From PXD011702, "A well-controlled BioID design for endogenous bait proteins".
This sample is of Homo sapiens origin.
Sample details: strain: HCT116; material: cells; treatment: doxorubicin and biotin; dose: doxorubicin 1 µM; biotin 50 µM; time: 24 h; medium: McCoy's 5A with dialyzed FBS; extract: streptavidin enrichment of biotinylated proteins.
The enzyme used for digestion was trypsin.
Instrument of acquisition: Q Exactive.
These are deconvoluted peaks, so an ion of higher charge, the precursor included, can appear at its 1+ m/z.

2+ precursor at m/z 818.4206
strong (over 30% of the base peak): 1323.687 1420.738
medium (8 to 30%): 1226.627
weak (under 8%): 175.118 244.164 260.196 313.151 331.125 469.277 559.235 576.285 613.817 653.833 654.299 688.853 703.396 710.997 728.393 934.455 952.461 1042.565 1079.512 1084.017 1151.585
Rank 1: SGAPPPSGSAVSTAPQPK (probable, 90%)
Mods: none | Calculated monoisotopic mass: 1634.8264 Da | Share of listed intensity explained: 89% | Backbone bonds with an ion: 7 of 17 | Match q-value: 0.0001 | Taxon: Homo sapiens | Order not fixed by the main ion series: S1-A3, P6-S7, G8-V11, S12-A14, P15-Q16, P17-K18
Assigned peaks:
mz,ion
1420.738,y15
1323.687,y14
1226.627,y13
244.164,y2
728.393,y7
1042.565,y11
313.151,b4
469.277,y4
653.833,y14-17^2+
576.285,b7-18
613.817,y13^2+